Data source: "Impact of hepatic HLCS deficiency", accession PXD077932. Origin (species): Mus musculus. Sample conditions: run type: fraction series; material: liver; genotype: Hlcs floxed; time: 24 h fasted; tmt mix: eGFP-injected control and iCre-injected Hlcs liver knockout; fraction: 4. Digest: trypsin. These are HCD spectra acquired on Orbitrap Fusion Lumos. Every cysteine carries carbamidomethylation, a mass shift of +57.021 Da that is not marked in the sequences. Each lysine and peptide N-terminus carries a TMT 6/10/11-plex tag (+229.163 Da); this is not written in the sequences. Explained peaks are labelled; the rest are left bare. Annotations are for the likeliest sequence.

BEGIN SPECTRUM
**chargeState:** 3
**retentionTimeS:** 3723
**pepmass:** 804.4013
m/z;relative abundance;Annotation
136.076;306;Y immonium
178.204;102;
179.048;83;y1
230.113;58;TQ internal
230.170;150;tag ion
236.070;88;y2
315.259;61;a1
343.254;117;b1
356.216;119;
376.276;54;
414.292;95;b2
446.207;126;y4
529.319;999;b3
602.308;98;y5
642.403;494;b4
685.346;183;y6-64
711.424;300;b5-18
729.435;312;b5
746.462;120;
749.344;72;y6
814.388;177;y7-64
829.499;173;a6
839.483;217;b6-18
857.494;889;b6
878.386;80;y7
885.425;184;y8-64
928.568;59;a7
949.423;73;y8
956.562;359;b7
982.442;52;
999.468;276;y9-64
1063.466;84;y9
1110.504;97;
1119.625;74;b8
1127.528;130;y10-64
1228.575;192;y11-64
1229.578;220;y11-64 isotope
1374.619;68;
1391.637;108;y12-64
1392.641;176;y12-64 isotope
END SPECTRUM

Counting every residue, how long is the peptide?
It has 19 residues.

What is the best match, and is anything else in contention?
IADISQVYTQNAEM(ox)RPLGC
Conf.: 99%

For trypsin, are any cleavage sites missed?
The peptide contains none.

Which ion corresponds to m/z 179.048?
m/z: 179.048 | Ion: y1 | Description: the last residue (C), charge 1+

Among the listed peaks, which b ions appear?
b1, b2, b3, b4, b5, b6, b7 and b8.

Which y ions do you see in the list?
y1, y2, y4, y5, y6, y7, y8 and y9.